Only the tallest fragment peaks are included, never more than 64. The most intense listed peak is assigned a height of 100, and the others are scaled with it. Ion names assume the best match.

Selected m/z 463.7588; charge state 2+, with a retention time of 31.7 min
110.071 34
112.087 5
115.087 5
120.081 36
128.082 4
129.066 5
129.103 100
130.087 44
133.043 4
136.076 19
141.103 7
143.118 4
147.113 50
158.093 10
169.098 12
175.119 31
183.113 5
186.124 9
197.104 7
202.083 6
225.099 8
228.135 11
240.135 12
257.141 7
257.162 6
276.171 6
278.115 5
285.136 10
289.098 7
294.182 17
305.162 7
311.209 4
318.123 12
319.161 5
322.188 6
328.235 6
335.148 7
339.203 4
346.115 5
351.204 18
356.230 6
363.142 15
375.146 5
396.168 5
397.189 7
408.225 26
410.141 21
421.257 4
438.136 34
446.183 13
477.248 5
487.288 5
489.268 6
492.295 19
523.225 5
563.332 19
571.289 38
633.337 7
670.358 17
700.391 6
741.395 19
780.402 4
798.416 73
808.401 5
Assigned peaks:
120.081	imm F
129.066	internal-GA
129.103	y1-H2O
130.087	y1-NH3
136.076	imm Y
147.113	y1
169.098	b2-NH3
186.124	b2
228.135	internal-GAV
240.135	b3-NH3
257.162	b3
276.171	y2-H2O
278.115	internal-YGG
294.182	y2
328.235	a4
339.203	b4-NH3
351.204	y3
356.230	b4
408.225	y4
571.289	y5
633.337	b7
670.358	y6
741.395	y7
780.402	b8
798.416	y8
Suggested sequence: KGAVYGGFK
Confidence: 99%
Other contenders: none
Monoisotopic mass: 925.5022 Da | Source protein: All-trans-retinol dehydrogenase [NAD(+)] ADH1B (ADH1B, P00325) | Protein positions: 316-324 | Neutral mass: 925.503 Da

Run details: Sampled organism(s): Homo sapiens. Experimental condition: clinical group: histologically normal; time: adult; material: liver; extract: basic reversed-phase peptide fractionation; method: basic reversed-phase fractionation, LTQ Orbitrap Elite; fraction: 01. Fragmentation was carried out by HCD.